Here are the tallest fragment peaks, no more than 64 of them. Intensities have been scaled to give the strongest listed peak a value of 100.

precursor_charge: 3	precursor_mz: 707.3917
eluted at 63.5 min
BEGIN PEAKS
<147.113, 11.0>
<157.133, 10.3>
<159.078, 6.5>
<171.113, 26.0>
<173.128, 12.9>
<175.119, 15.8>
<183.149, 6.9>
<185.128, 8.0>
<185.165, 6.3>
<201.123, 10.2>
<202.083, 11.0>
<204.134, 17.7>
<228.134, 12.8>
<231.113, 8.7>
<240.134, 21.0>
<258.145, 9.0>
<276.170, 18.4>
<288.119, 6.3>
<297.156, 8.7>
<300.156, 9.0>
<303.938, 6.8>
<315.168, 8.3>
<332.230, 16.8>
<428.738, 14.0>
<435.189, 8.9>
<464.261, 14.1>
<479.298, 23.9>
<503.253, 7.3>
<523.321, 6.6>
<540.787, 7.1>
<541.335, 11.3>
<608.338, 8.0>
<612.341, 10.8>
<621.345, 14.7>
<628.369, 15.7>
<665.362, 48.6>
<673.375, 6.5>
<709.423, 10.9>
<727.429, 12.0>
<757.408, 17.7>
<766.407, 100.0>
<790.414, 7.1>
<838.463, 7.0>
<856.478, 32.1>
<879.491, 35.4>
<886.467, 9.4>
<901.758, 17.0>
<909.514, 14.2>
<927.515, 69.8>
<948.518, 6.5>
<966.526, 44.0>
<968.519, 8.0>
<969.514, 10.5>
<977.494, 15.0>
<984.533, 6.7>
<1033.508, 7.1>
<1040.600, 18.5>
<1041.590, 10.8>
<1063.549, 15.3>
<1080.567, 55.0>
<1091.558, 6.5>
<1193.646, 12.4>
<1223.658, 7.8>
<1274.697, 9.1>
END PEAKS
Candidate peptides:
#1 AVEKLSVEALNSLTGEFKGK | 0.99
Elemental formula: C94H158N24O31
Monoisotopic mass: 2119.1525 Da
Explained intensity: 82%
Cleavages seen: 17 of 19
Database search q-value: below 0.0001
Neutral mass: 2119.153 Da
Ions assigned:
BEGIN PEAKS
<147.113, 11.0> (y(1)+)
<157.133, 10.3> (int. AL-CO)
<159.078, 6.5> (int. TG)
<171.113, 26.0> (b(2)+)
<173.128, 12.9> (int. LS-CO)
<175.119, 15.8> (unknown)
<183.149, 6.9> (unknown)
<185.128, 8.0> (int. AL)
<185.165, 6.3> (unknown)
<201.123, 10.2> (int. LS)
<202.083, 11.0> (int. NS)
<204.134, 17.7> (y(2)+)
<228.134, 12.8> (int. LN)
<231.113, 8.7> (unknown)
<240.134, 21.0> (int. EK-H2O)
<258.145, 9.0> (int. EK)
<276.170, 18.4> (int. FK)
<288.119, 6.3> (int. TGE)
<297.156, 8.7> (int. LNS-H2O)
<300.156, 9.0> (b(3)+)
<303.938, 6.8> (unknown)
<315.168, 8.3> (int. LNS)
<332.230, 16.8> (y(3)+)
<428.738, 14.0> (b(8)++)
<435.189, 8.9> (int. TGEF)
<464.261, 14.1> (b(9)++)
<479.298, 23.9> (y(4)+)
<503.253, 7.3> (unknown)
<523.321, 6.6> (b(5)-H2O+)
<540.787, 7.1> (y(10)++)
<541.335, 11.3> (b(5)+)
<608.338, 8.0> (y(5)+)
<612.341, 10.8> (b(12)-H2O++)
<621.345, 14.7> (b(12)++)
<628.369, 15.7> (b(6)+)
<665.362, 48.6> (y(6)+)
<673.375, 6.5> (unknown)
<709.423, 10.9> (b(7)-H2O+)
<727.429, 12.0> (b(7)+)
<757.408, 17.7> (unknown)
<766.407, 100.0> (y(7)+)
<790.414, 7.1> (y(15)++)
<838.463, 7.0> (b(8)-H2O+)
<856.478, 32.1> (b(8)+)
<879.491, 35.4> (y(8)+)
<886.467, 9.4> (b(17)-NH3++)
<901.758, 17.0> (unknown)
<909.514, 14.2> (unknown)
<927.515, 69.8> (b(9)+)
<948.518, 6.5> (y(9)-H2O+)
<966.526, 44.0> (y(9)+)
<968.519, 8.0> (unknown)
<969.514, 10.5> (unknown)
<977.494, 15.0> (unknown)
<984.533, 6.7> (unknown)
<1033.508, 7.1> (unknown)
<1040.600, 18.5> (b(10)+)
<1041.590, 10.8> (unknown)
<1063.549, 15.3> (y(10)-NH3+)
<1080.567, 55.0> (y(10)+)
<1091.558, 6.5> (unknown)
<1193.646, 12.4> (y(11)+)
<1223.658, 7.8> (b(12)-H2O+)
<1274.697, 9.1> (unknown)
END PEAKS

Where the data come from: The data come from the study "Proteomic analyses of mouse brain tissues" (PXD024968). This sample is of Mus musculus origin. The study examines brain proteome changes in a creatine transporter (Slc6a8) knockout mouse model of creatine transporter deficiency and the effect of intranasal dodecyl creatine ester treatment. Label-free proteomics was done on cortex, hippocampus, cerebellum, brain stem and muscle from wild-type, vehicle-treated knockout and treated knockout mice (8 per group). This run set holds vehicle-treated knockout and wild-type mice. enzyme=trypsin. Instrument: Q Exactive HF (fragmentation by HCD).